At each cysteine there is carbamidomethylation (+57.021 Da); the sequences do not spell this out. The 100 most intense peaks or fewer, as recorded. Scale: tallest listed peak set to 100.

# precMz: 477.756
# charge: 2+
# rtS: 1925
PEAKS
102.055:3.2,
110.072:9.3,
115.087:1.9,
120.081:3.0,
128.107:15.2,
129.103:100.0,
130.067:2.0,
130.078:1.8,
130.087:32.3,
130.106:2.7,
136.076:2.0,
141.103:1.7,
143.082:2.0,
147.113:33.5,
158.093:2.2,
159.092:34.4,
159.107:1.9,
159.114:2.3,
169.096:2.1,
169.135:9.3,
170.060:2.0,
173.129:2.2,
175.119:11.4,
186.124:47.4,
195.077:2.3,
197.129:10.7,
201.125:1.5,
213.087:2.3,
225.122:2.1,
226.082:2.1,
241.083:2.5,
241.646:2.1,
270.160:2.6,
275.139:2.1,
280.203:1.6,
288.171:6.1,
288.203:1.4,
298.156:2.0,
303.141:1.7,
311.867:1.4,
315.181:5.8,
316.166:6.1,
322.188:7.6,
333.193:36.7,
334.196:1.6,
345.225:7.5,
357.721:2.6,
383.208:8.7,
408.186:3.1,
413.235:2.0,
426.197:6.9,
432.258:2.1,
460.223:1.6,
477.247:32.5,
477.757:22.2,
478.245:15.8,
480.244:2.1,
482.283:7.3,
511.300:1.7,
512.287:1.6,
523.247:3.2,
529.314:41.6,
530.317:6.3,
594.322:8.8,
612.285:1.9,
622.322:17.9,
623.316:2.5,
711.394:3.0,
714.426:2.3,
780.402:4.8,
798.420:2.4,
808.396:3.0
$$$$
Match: (-17.03)-QEGKPVWK
How sure: almost certain, 99%
Theoretical neutral mass: 953.4971 Da
Explained intensity: 72%
Backbone bonds with an ion: 5 of 7
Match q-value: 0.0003
Protein match: Mitochondrial enolase superfamily member 1 (ENOSF1, Q7L5Y1)
Location: 129-136
Protein's organism: Homo sapiens
Residues whose order the peaks leave open: Q1-E2, G3-K4
Identified fragments:
- 102.055: Imm-E
- 129.103: y1-H2O
- 130.087: y1-NH3
- 147.113: y1
- 159.092: Imm-W
- 169.135: internal PV-CO
- 186.124: internal GK
- 197.129: internal PV
- 213.087: a2
- 241.083: b2
- 315.181: y2-H2O
- 316.166: y2-NH3
- 333.193: y2
- 334.196: y2 iso1
- 357.721: y6(2+)
- 383.208: internal PVW
- 408.186: b4-H2O
- 413.235: y7-H2O(2+)
- 426.197: b4
- 432.258: y3
- 477.757: prec(2+)
- 511.300: y4-H2O
- 512.287: y4-NH3
- 523.247: b5
- 529.314: y4
- 530.317: y4 iso1
- 594.322: a6
- 622.322: b6
- 714.426: y6
- 780.402: a7
- 808.396: b7

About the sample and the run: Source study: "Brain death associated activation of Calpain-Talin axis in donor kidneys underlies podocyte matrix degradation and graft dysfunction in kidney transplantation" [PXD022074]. In terms of species, the sample is from Homo sapiens. Sample conditions: run type: fraction series; material: kidney cortex biopsy, pooled; fraction: gel slice 14. Proteolysis: trypsin. Mass spectrometer: Q Exactive HF.